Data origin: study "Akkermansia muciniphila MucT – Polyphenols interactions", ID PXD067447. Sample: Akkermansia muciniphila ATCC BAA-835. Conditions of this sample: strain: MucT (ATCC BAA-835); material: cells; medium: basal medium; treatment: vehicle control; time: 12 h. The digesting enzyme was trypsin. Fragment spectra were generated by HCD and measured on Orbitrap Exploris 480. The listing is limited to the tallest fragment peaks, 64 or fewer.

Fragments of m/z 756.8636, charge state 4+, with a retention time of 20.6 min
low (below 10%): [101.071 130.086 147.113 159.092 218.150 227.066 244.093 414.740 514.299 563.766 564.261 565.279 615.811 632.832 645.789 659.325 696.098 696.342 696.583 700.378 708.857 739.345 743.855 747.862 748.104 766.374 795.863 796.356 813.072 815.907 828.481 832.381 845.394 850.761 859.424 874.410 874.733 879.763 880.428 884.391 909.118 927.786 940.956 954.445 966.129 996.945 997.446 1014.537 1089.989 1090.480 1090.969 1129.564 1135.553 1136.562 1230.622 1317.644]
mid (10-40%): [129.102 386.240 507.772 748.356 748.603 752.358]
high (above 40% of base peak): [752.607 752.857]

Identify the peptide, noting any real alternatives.
QDGSSNGRVKDYSVDVSTDGEKWQPAAK
Reliability: 99%

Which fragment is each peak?
101.071 = a1, 129.102 = y1-H2O, 130.086 = y1-NH3, 147.113 = y1, 159.092 = immonium W, 218.150 = y2, 227.066 = b2-NH3, 244.093 = b2, 386.240 = y4, 414.740 = y7 2+, 507.772 = y9 2+, 514.299 = y5, 563.766 = b11-H2O 2+, 564.261 = b11-NH3 2+, 615.811 = y11 2+, 645.789 = b12-NH3 2+, 659.325 = y12 2+, 700.378 = y6, 708.857 = y13 2+, 752.358 = p-H2O 4+, 752.607 = p-NH3 4+, 752.857 = p-NH3 4+ iso1, 766.374 = y14 2+, 795.863 = b15-H2O 2+, 796.356 = b15-NH3 2+, 815.907 = y15 2+, 828.481 = y7, 845.394 = b16-H2O 2+, 850.761 = y23 3+, 859.424 = y16 2+, 879.763 = y24 3+, 884.391 = b9-NH3, 927.786 = y26 3+, 940.956 = y17 2+, 966.129 = y27 3+, 996.945 = b19-H2O 2+, 997.446 = b19-NH3 2+, 1014.537 = y9, 1089.989 = b21-H2O 2+, 1090.480 = b21-NH3 2+, 1129.564 = y10, 1230.622 = y11, 1317.644 = y12

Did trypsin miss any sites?
Count: 3. Location: after R8, K10 and K22.

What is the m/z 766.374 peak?
The ion y14 2+ accounts for m/z 766.374: the last 14 residues (DVSTDGEKWQPAAK), charge 2+.

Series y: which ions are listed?
y1, y2, y4, y5, y6, y7, y9, y10, y11, y12, y13, y14, y15, y16, y17, y23, y24, y26 and y27.